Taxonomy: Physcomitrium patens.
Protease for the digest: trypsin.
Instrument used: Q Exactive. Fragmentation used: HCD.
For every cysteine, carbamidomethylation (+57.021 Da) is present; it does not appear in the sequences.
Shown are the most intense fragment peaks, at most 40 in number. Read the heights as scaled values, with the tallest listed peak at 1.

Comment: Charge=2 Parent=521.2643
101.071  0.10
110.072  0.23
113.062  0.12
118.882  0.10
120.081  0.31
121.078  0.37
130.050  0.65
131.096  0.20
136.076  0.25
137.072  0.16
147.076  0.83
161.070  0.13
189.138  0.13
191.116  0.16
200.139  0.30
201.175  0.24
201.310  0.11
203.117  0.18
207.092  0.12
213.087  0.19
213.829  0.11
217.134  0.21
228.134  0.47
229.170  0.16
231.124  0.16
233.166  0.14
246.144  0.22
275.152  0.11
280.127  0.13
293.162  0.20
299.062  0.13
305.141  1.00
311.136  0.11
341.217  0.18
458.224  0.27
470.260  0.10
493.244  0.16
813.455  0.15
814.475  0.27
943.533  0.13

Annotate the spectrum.
101.071 (imm(Q)); 130.050 (y1-NH3); 147.076 (y1); 200.139 (a2); 228.134 (b2); 246.144 (y2); 341.217 (b3); 458.224 (y4); 470.260 (b4)

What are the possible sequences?
LNIENPDVQ
Match probability: 99%

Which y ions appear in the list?
y1, y2 and y4.

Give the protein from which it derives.
BTB domain-containing protein (LOC112290268, A0A2K1L7S7), residues 229 to 237.

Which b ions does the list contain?
b2, b3 and b4.